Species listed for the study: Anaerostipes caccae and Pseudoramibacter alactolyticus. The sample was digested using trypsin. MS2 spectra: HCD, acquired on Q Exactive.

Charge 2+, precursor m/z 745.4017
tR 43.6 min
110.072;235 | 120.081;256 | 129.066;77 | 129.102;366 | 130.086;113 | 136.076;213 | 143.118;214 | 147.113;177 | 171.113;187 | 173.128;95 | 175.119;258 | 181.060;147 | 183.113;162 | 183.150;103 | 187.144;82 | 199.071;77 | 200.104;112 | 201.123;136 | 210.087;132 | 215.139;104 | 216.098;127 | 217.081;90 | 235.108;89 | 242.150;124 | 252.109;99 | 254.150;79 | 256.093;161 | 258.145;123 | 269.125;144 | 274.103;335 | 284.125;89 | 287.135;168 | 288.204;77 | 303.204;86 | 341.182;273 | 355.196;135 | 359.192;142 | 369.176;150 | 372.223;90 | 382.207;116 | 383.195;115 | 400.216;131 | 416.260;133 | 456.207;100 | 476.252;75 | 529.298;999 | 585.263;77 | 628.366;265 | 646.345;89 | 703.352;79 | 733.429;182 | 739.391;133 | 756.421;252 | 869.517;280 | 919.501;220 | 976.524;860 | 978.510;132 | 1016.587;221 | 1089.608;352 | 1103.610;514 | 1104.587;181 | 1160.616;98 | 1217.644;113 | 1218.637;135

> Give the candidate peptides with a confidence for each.
ESGISFIQVPEGVK
Certainty: 99%

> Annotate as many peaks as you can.
y5+ 529.298, y10+ 1103.610, y1-H2O+ 129.102, b3+ 274.103, y8+ 869.517, y6+ 628.366, imm(F) 120.081, y7+ 756.421, y9+ 1016.587, y1+ 147.113, b3-H2O+ 256.093, b4-H2O+ 369.176, y7-NH3+ 739.391, internal-SGI 258.145, internal-VPEG 383.195, y1-NH3+ 130.086, b5-H2O+ 456.207, b2+ 217.081, internal-PEG 284.125, y3+ 303.204, b2-H2O+ 199.071, internal-SFIQ 476.252
Probably mixed in: LSAGALGGEGFILQR (2+, m/z 744.91): y1+ 175.119, b2+ 201.123, b5+ 400.216, y3+ 416.260, y8+ 919.501, y9+ 976.524, y10+ 1089.608